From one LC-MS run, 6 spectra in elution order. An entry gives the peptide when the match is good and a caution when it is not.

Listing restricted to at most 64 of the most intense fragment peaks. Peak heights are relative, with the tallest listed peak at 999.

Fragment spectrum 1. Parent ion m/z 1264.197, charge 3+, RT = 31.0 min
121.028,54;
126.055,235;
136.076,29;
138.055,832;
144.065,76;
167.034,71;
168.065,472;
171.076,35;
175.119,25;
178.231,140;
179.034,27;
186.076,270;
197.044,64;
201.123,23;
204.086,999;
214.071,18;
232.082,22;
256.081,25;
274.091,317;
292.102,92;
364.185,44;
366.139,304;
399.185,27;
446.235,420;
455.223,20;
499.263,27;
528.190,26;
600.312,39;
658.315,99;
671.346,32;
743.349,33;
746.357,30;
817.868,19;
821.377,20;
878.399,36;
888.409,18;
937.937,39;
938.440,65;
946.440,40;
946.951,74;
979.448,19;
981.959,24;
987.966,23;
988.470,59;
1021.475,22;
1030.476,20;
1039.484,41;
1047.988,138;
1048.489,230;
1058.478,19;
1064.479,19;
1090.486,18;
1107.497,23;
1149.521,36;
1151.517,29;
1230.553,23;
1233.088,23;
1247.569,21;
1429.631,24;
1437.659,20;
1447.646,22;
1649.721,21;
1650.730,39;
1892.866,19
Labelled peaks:
| m/z | ion |
|---|---|
| 175.119 | y1 +R |
| 446.235 | y4 +PSS |
| 658.315 | y6 +PD |
| 821.377 | y7 +Y |
| 878.399 | y8 +G |
| 979.448 | y9 +T |
| 1107.497 | y10 +Q |
| 1429.631 | y13 +HAN |
| 201.123 | b2 +TV |
| 364.185 | b3 +Y |
| 600.312 | b5 +VH |
| 671.346 | b6 +A |
| 1090.486 | y10-NH3 |
| 138.055 | HexNAc fragment oxonium |
| 144.065 | HexNAc fragment oxonium |
| 168.065 | HexNAc-2H2O oxonium |
| 186.076 | HexNAc-H2O oxonium |
| 204.086 | HexNAc oxonium |
| 366.139 | HexHexNAc oxonium |
| 528.190 | Hex2HexNAc oxonium |
| 946.440 | Y0++ |
| 1047.988 | Y1++ |
| 1149.521 | Y2++ |
| 1230.553 | Y3++ |
| 499.263 | int VYVH |
| 136.076 | imm(Y) |
| 1048.489 | Y1++ M+1 |
Candidates, best first:
#1 TVYVHANQTGYPDPSSR plus an N-glycan near 1899 Da; its composition is open - high

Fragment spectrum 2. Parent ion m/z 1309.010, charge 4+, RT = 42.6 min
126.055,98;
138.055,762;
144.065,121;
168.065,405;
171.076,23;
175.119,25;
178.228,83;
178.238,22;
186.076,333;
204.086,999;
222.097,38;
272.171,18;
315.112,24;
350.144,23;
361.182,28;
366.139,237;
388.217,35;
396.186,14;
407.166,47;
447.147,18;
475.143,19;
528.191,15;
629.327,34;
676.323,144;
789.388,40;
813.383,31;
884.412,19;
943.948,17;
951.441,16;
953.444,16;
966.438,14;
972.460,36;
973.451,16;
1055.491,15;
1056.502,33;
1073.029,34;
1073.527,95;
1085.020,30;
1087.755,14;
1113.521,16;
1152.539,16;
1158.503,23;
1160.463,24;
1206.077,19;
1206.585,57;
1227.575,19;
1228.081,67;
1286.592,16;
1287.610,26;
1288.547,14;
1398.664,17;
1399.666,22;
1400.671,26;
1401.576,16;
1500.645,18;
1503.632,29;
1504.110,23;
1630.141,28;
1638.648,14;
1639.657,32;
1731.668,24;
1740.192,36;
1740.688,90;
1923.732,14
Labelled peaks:
| m/z | ion |
|---|---|
| 175.119 | y1 +R |
| 272.171 | y2 +P |
| 676.323 | y5 +PC[+57.0215]F |
| 813.383 | y6 +H |
| 884.412 | y7 +A |
| 1401.576 | y11 |
| 1500.645 | y12 +V |
| 315.112 | b3 +C[+57.0215]GP |
| 475.143 | b4 +C[+57.0215] |
| 447.147 | a4 |
| 138.055 | HexNAc fragment oxonium |
| 144.065 | HexNAc fragment oxonium |
| 168.065 | HexNAc-2H2O oxonium |
| 186.076 | HexNAc-H2O oxonium |
| 204.086 | HexNAc oxonium |
| 366.139 | HexHexNAc oxonium |
| 528.191 | Hex2HexNAc oxonium |
| 1160.463 | Y1+++ |
| 1638.648 | Y0++ |
| 1740.192 | Y1++ |
| 1740.688 | Y1++ M+1 |
Candidates, best first:
#1 C[+57.0215]GPC[+57.0215]PAGFTGNGSHC[+57.0215]TDVNEC[+57.0215]NAHPC[+57.0215]FPR with an N-glycan of about 1956 Da, composition not settled, taking the precursor as the M+1 isotope peak - high

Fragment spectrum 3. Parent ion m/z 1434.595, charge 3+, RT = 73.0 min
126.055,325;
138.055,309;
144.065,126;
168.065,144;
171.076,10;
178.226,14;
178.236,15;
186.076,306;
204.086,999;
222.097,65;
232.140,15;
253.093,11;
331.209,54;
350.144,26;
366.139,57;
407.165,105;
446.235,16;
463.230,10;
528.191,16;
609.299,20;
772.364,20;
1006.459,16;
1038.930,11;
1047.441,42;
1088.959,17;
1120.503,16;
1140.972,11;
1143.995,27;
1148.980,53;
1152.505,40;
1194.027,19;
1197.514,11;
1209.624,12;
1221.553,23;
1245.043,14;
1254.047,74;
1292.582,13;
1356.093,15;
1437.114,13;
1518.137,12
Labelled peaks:
| m/z | ion |
|---|---|
| 232.140 | y2 +GR |
| 331.209 | y3 +V |
| 446.235 | y4 +D |
| 609.299 | y5 +Y |
| 772.364 | y6 +Y |
| 1006.459 | y8 +SF |
| 1120.503 | y9 +N |
| 1221.553 | y10 +T |
| 1292.582 | y11 +A |
| 1047.441 | y17++ |
| 463.230 | b4 |
| 1038.930 | y17-NH3++ |
| 138.055 | HexNAc fragment oxonium |
| 144.065 | HexNAc fragment oxonium |
| 168.065 | HexNAc-2H2O oxonium |
| 186.076 | HexNAc-H2O oxonium |
| 204.086 | HexNAc oxonium |
| 366.139 | HexHexNAc oxonium |
| 528.191 | Hex2HexNAc oxonium |
| 1152.505 | Y0++ |
| 1254.047 | Y1++ |
| 253.093 | int HD |
| 350.144 | int PHD |
Candidates, best first:
#1 LPHDC[+57.0215]FQNATNSFYYDVGR plus an N-glycan near 1997 Da; its composition is open, taking the precursor as the M+1 isotope peak - high

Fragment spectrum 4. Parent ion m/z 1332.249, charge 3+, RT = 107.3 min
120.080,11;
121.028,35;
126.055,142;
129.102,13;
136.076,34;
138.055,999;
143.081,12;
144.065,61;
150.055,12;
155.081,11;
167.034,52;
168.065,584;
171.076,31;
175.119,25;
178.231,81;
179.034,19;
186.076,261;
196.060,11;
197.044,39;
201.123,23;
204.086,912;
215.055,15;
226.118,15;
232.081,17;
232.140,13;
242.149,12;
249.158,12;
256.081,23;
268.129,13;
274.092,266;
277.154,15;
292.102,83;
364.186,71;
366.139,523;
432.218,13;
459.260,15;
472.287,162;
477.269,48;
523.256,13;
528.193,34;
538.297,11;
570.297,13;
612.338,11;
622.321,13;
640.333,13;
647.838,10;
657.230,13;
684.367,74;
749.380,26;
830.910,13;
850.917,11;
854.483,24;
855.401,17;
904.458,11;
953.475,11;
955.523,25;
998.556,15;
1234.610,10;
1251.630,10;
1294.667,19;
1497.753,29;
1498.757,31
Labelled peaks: none
Candidates, best first: no confident match

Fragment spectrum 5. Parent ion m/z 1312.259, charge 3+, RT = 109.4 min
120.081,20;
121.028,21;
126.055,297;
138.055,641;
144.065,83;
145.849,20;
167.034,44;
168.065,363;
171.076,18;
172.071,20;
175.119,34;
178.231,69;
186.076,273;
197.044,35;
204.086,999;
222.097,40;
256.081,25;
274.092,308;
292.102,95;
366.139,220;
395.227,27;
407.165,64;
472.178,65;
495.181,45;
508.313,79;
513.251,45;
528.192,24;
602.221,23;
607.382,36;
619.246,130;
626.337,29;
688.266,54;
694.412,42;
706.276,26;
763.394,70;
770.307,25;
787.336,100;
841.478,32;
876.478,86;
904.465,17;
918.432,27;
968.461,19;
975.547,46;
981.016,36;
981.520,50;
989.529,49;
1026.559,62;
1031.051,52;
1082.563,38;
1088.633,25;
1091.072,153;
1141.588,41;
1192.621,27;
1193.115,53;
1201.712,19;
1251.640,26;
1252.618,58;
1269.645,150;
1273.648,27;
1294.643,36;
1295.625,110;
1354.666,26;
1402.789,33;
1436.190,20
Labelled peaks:
| m/z | ion |
|---|---|
| 175.119 | y1 +R |
| 513.251 | y4 +SHN |
| 626.337 | y5 +L |
| 763.394 | y6 +H |
| 876.478 | y7 +L |
| 975.547 | y8 +V |
| 1088.633 | y9 +L |
| 1201.712 | y10 +L |
| 1402.789 | y12 +SN |
| 138.055 | HexNAc fragment oxonium |
| 144.065 | HexNAc fragment oxonium |
| 168.065 | HexNAc-2H2O oxonium |
| 186.076 | HexNAc-H2O oxonium |
| 204.086 | HexNAc oxonium |
| 274.092 | NeuAc-H2O oxonium |
| 292.102 | NeuAc oxonium |
| 366.139 | HexHexNAc oxonium |
| 528.192 | Hex2HexNAc oxonium |
| 989.529 | Y0++ |
| 1091.072 | Y1++ |
| 1192.621 | Y2++ |
| 1273.648 | Y3++ |
| 1354.666 | Y4++ |
| 120.081 | imm(F) |
| 1193.115 | Y2++ M+1 |
Candidates, best first:
#1 NSFN[+1954.7036]ISNLLVLHLSHNR at M+2 - high
Calculated mass: 3931.7580 Da
Source protein: Prolargin (PRELP, P51888)

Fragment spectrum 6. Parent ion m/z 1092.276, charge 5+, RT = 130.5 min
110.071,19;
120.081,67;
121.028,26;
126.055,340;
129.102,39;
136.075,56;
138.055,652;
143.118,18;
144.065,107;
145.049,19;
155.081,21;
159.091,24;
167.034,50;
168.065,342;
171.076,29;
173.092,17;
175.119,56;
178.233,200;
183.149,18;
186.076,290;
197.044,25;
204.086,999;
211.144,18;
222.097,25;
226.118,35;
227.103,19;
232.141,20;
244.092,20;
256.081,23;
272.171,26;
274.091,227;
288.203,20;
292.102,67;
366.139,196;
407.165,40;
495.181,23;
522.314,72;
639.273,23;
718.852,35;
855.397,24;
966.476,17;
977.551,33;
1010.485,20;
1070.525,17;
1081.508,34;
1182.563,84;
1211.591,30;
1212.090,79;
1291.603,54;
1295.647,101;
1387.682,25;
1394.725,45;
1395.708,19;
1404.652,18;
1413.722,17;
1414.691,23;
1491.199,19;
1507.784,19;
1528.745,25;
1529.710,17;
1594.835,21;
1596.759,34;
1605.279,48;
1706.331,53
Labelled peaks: none
Candidates, best first: no reliable match

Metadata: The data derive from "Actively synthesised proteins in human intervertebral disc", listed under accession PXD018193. The sample was obtained from Homo sapiens. Sample details: material: annulus fibrosus; treatment: ex vivo explant culture with heavy arginine and lysine in hypoxia (1% oxygen); time: 7 days; medium: arginine- and lysine-free alpha-MEM with 10% dialysed FBS, Arg6 and Lys4. The digestion used trypsin. Instrument: Orbitrap Fusion Lumos (fragmentation by HCD).